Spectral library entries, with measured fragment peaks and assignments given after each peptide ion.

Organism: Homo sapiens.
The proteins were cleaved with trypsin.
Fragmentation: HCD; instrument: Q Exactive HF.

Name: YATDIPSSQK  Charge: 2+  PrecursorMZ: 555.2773
  101.071/16 "imm Q"
  102.055/16
  104.053/10
  110.071/26
  120.081/14
  129.102/100 "y_1-H2O"
  130.086/27 "y_1-NH3"
  136.076/91 "imm Y"
  141.102/33
  143.118/10
  147.113/48 "y_1"
  157.109/8
  157.134/11
  167.081/14
  169.097/34
  169.134/10
  170.093/11
  171.076/9
  171.112/14
  173.092/9
  175.119/41
  185.092/13
  187.144/8
  197.128/10
  199.107/18
  201.123/9
  207.113/38 "a_2"
  217.614/10
  217.641/8
  226.119/16
  235.107/18 "b_2"
  238.119/10
  242.114/8
  258.145/22 "y_2-NH3"
  270.191/12
  272.172/50
  276.155/18
  315.203/11
  326.183/10
  352.197/9
  360.711/8
  426.245/12
  517.272/21
  519.257/18
  546.289/50 "y_5"
  558.299/10
  592.357/8
  657.369/8
  659.368/11 "y_6"
  680.332/18
  681.338/40
  720.415/18
  751.372/11
  752.374/22
  774.390/10 "y_7"
  838.403/14
  839.409/46
  853.496/15
  875.446/21 "y_8"
  939.454/10
  940.456/51
  946.479/8 "y_9"
  962.522/9
  1011.553/8
Certainty: 0.99